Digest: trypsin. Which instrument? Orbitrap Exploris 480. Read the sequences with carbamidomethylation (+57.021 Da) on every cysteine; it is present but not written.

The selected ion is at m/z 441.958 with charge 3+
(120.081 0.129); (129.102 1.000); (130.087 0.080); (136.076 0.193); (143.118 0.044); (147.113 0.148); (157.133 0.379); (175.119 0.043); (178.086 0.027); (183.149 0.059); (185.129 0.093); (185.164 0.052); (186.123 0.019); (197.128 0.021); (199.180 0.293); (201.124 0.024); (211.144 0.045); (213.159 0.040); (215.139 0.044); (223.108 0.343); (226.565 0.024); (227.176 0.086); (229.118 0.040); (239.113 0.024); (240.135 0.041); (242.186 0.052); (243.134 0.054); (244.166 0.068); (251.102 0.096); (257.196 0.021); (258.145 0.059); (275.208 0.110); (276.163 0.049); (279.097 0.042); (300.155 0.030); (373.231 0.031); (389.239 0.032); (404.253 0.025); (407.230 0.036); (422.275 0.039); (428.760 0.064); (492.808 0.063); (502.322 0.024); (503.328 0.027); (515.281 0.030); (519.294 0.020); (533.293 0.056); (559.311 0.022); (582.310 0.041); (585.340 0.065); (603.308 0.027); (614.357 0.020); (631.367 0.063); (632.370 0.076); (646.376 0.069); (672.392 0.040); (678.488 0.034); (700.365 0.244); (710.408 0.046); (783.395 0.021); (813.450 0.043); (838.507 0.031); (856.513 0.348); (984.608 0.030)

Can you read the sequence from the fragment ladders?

Neutral precursor mass: 1322.852 Da, from m/z 441.958 at charge 3+.

The y series is read from the C-terminus and starts from water plus a proton (19.018):
y1 147.113: +128.095 = K
y2 275.208: +128.095 = K
y3 404.253: +129.045 = E
y4 533.293: +129.040 = E
y5 646.376: +113.083 = L/I
y7 856.513: +210.137 = possibly L/I + P (order not shown)
y8 984.608: +128.095 = K
Gap between the last y ion and the whole peptide (MH+): 339.25 = a stretch that the mass alone does not identify

b series read N-terminus first; origin at a proton (1.007):
b2 227.176: +226.169 = possibly L/I + L/I
b? 678.488: +451.312 = a stretch that the mass alone does not identify

b 227.176 plus y 984.608 differs from the neutral mass plus two protons by 113.08 = L/I

So far the sequence reads <gap 226.169>LK<gap 210.137>LEEKK, with masses in place of the unread parts. Leu and Ile weigh the same, so both are written L.

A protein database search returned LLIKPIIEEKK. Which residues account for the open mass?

- LL: calculated 226.168, observed 226.169
- PI: calculated 210.137, observed 210.137
Whole peptide: calculated 1322.854 Da, measured 1322.852.

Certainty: confident
Matched peaks: 129.102 [y1-18]; 130.087 [y1-17]; 147.113 [y1]; 199.180 [a2]; 227.176 [b2]; 257.196 [y2-18]; 258.145 [y4-18^2]; 275.208 [y2]; 404.253 [y3]; 428.760 [y7^2]; 492.808 [y8^2]; 515.281 [y4-18]; 533.293 [y4]; 582.310 [PIIEE internal]; 646.376 [y5]; 678.488 [b6]; 710.408 [PIIEEK internal]; 838.507 [y7-18]; 856.513 [y7]; 984.608 [y8]